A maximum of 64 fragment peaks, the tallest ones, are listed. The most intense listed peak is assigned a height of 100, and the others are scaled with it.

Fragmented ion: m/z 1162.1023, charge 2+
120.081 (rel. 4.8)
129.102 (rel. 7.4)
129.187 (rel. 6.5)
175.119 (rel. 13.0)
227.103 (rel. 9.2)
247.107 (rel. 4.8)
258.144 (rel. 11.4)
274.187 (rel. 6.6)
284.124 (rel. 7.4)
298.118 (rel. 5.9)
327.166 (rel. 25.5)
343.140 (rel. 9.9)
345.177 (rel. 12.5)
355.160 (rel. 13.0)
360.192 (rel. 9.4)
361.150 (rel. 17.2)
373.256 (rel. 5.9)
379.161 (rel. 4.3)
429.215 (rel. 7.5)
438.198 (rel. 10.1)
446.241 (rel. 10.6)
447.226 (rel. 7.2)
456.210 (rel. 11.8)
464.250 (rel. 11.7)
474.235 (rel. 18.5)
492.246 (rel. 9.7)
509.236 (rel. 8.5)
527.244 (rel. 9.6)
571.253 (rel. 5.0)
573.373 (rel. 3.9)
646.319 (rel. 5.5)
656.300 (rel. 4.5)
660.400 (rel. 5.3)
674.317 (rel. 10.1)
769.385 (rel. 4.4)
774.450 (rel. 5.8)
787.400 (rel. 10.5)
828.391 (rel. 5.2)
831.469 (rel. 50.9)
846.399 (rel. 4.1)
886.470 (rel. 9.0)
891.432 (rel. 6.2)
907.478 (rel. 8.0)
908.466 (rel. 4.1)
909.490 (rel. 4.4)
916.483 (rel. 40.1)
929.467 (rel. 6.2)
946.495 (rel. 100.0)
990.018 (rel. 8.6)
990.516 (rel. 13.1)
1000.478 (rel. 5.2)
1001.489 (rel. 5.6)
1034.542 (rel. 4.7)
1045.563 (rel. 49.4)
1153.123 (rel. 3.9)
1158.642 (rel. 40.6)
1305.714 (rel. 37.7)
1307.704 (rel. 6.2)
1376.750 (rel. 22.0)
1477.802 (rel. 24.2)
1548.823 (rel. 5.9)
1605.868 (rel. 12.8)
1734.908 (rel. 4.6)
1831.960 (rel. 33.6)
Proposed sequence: SGISFPEGATAFLVN[Deamidated]GNSSLVVR
Confidence: 0.99
Also possible: none
Calculated mass: 2322.1856 Da
Precursor mass error: +1.9 ppm
Explained intensity: 78%
Backbone bonds with an ion: 19 of 22
From protein: Type II and III secretion system protein (Amuc_1098, B2UR39)
Observed mass: 2322.190 Da
Marked peaks: 175.119: y1, 274.187: y2, 373.256: y3, 573.373: y5, 660.400: y6, 774.450: y7, 831.469: y8, 946.495: y9, 1045.563: y10, 1158.642: y11, 1305.714: y12, 1376.750: y13, 1477.802: y14, 1548.823: y15, 1605.868: y16, 1734.908: y17, 1831.960: y18, 916.483: y18(2+), 990.018: y19(2+), 258.144: b3, 345.177: b4, 492.246: b5, 846.399: b9, 929.467: y9-NH3, 907.478: y18-H2O(2+), 327.166: b4-H2O, 474.235: b5-H2O, 828.391: b9-H2O, 1000.478: b11-H2O, 464.250: a5, 227.103: int PE, 284.124: int PEG, 355.160: int PEGA, 456.210: int PEGAT, 527.244: int PEGATA, 120.081: imm F, 990.516: y19(2+) 13C, 1001.489: b11-H2O 13C

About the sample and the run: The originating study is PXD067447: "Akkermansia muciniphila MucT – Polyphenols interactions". Sample origin: Akkermansia muciniphila ATCC BAA-835. Sample details: strain: MucT (ATCC BAA-835); material: cells; medium: basal medium; treatment: vehicle control; time: 21 h. Protease for the digest: trypsin. Acquisition: HCD on Orbitrap Exploris 480.